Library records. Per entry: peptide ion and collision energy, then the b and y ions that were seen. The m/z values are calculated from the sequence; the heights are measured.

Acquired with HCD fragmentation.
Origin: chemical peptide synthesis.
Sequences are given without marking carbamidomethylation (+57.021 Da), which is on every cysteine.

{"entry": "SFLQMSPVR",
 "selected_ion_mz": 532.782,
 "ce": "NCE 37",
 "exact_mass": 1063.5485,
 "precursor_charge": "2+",
 "m_z": [175.119,229.640,235.108,274.187,348.192,359.189,371.240,458.272,589.313,717.371,830.455],
 "intensity": [2580,161,6772,161,806,161,2097,5000,9999,8710,5966],
 "annotation": ["y1","y4++","b2","y2","b3","y6++","y3","y4","y5","y6","y7"]}

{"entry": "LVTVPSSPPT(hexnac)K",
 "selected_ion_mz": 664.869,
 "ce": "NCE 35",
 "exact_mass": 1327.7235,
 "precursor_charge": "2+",
 "m_z": [147.113,213.160,314.207,413.276,458.735,645.345,684.393,916.462,1116.578,1182.625],
 "intensity": [800,9999,8900,1000,100,1899,200,3000,200,100],
 "annotation": ["y1","b2","b3","b4","y7++","y4","b7","y7","y9","b10"]}

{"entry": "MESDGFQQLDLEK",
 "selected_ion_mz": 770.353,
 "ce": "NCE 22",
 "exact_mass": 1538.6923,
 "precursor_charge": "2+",
 "m_z": [147.113,261.090,276.155,348.122,389.239,463.149,504.266,520.171,539.282,596.796,617.350,640.312,667.239,704.833,745.409,795.298,873.468,923.356,1020.536,1036.440,1077.557,1151.467,1192.584,1264.551,1279.616,1393.594,1408.659],
 "intensity": [1600,7597,1500,1800,1600,1899,3000,600,300,200,1999,4699,1300,1400,3200,900,3899,600,1300,1100,3798,1000,2400,800,9999,600,1000],
 "annotation": ["y1","b2","y2","b3","y3","b4","y4","b5","y9++","y10++","y5","y11++","b6","y12++","y6","b7","y7","b8","y8","b9","y9","b10","y10","b11","y11","b12","y12"]}

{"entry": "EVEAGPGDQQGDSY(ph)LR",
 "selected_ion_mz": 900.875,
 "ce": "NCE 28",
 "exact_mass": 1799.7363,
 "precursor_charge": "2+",
 "m_z": [175.119,229.118,288.203,358.161,429.198,486.219,531.233,618.265,658.269,686.780,722.299,733.292,755.321,786.820,790.313,918.372,1046.430,1161.457,1218.479,1315.531,1372.553,1443.590],
 "intensity": [800,1100,700,1300,300,600,600,2199,9999,8100,3501,500,300,800,4399,400,400,1100,1400,4199,3501,1100],
 "annotation": ["y1","b2","y2","b3","b4","b5","y3","y4","y11++","y12++","y13++","y5","b8","y14++","y6","y7","y8","y9","y10","y11","y12","y13"]}

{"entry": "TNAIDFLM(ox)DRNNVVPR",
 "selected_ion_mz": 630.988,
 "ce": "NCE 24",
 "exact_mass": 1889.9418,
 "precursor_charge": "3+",
 "m_z": [216.098,287.135,400.219,427.751,485.265,515.246,558.783,615.325,688.859,746.372,760.862,802.914,838.433,895.454],
 "intensity": [2600,2500,500,200,200,100,600,1200,1700,9999,400,4699,6298,400],
 "annotation": ["b2","b3","b4","y7++","y8++","b5","y9++","y10++","y11++","y12++","b13++","y13++","y14++","y15++"]}

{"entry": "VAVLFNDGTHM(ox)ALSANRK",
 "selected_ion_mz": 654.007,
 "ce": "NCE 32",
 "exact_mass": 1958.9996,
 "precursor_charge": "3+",
 "m_z": [147.113,171.113,270.181,303.214,383.265,417.257,453.745,488.294,522.274,572.798,575.326,601.309,658.822,688.410,715.844,759.447,789.378,845.920,895.454,906.483,917.473,930.973,1043.542,1201.611,1316.638,1430.681],
 "intensity": [700,7402,4599,200,400,500,200,700,900,400,1899,2700,1200,800,4099,1600,9999,6601,3200,800,100,1200,700,400,200,200],
 "annotation": ["y1","b2","b3","y2","b4","y3","y8++","y4","y9++","y10++","y5","y11++","y12++","y6","y13++","y7","y14++","y15++","y16++","y8","b9","y17++","y9","y11","y12","y13"]}

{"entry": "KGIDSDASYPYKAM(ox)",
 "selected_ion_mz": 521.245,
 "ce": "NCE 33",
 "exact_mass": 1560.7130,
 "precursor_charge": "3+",
 "m_z": [166.053,237.090,299.208,313.154,365.185,387.685,394.686,414.235,501.267,528.249,616.294,625.301,687.331,774.363,788.365,937.426],
 "intensity": [500,700,300,9398,2800,200,400,600,400,2800,1600,9999,1600,4299,400,700],
 "annotation": ["y1","y2","b3","y5++","y3","b8++","y6++","b4","b5","y4","b6","y5","b7","b8","y6","b9"]}

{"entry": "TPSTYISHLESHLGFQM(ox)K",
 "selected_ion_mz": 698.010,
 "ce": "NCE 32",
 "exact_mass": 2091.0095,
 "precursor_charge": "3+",
 "m_z": [147.113,199.108,286.140,294.148,387.187,422.207,438.723,444.217,482.239,500.759,546.761,550.251,565.280,569.275,603.303,608.796,626.297,663.335,671.832,677.325,715.348,733.867,739.381,750.367,762.378,771.890,835.912,853.422,876.440,887.426,899.942,903.946,947.462,963.472,973.459,995.988,1000.510,1092.514,1129.552,1205.598,1216.584,1342.657,1429.689],
 "intensity": [1400,9999,3100,3899,1400,1100,1400,1500,1800,500,600,1100,800,2099,2400,400,7900,3200,3701,2600,6699,500,4299,500,800,4899,600,4499,1300,600,600,4399,8700,2600,200,1100,500,2300,700,1700,400,500,900],
 "annotation": ["y1","b2","b3","y2","b4","y3","y7++","b8++","y8++","b9++","y9++","b5","b10++","y4","y10++","b11++","y5","b6","y11++","b12++","y12++","b13++","y6","b7","b14++","y13++","b15++","y14++","y7","b8","b16++","y15++","y16++","y8","b17++","y17++","b9","y9","b10","y10","b11","y11","y12"]}

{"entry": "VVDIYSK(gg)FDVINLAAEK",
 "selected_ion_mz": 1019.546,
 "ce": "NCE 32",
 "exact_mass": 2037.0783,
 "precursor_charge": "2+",
 "m_z": [147.113,199.144,276.155,314.171,347.193,418.230,427.255,531.314,590.318,645.357,681.375,724.891,758.441,806.422,857.509,920.478,972.536,1119.604,1181.584,1361.742,1448.774,1611.838],
 "intensity": [900,2099,900,9999,1999,1999,1800,1000,500,3000,300,500,2199,600,1400,400,2700,4399,300,1400,2800,1500],
 "annotation": ["y1","b2","y2","b3","y3","y4","b4","y5","b5","y6","y11++","y12++","y7","y13++","y8","y15++","y9","y10","b9","y11","y12","y13"]}

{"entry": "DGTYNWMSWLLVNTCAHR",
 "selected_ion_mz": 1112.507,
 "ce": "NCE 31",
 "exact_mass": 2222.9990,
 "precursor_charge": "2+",
 "m_z": [173.056,175.119,274.103,312.178,383.215,437.167,543.246,551.210,644.293,678.846,737.289,744.366,758.336,837.406,857.405,868.329,894.427,955.361,970.489,975.959,1054.993,1083.573,1141.441,1254.525,1269.652,1356.684,1367.609,1487.725,1673.804],
 "intensity": [100,2400,2099,1300,1300,200,1600,1800,2400,200,3100,100,9901,500,7900,1000,200,600,9999,500,400,7402,500,200,3899,6401,200,3501,600],
 "annotation": ["b2","y1","b3","y2","y3","b4","y4","b5","y5","y11++","b6","y12++","y6","y13++","y7","b7","y14++","b8","y8","y15++","y17++","y9","b9","b10","y10","y11","b11","y12","y13"]}

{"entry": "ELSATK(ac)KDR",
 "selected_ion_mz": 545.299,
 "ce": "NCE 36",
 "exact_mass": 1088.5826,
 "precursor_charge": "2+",
 "m_z": [175.119,243.134,290.146,294.677,330.166,345.201,380.719,418.241,424.235,480.777,588.346,672.356,689.394,760.431,847.463,915.478,960.547],
 "intensity": [3401,1400,1100,400,300,1600,1300,2199,3601,1200,2800,300,5097,2900,9999,300,300],
 "annotation": ["y1","b2","y2","y4++","b3","y5++","y6++","y3","y7++","y8++","y4","b6","y5","y6","y7","b8","y8"]}

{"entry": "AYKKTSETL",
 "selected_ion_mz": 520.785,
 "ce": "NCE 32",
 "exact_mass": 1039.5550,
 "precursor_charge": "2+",
 "m_z": [132.102,233.150,235.108,340.192,362.192,363.203,403.735,404.714,455.237,485.266,491.298,550.272,592.345,678.367,679.377,806.462,808.420,909.468,969.525],
 "intensity": [5097,7900,2800,100,200,500,2099,700,3100,4599,900,500,1500,5400,1999,9999,3100,1999,800],
 "annotation": ["y1","y2","b2","b6++","y3","b3","y7++","b7++","b8++","y8++","b4","y5","b5","y6","b6","y7","b7","b8","y8"]}

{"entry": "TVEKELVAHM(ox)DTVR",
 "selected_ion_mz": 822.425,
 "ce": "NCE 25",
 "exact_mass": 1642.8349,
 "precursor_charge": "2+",
 "m_z": [175.119,201.123,330.166,375.235,587.304,637.297,657.845,700.388,722.367,774.356,799.456,845.393,944.462,1007.552,1057.546,1186.589],
 "intensity": [1710,9735,4604,3420,2236,1842,4211,3684,9999,6054,5790,9076,5527,1448,4472,5659],
 "annotation": ["y1","b2","b3","y3","b5","y5","y11++","b6","y12++","y6","b7","y7","y8","b9","y9","y10"]}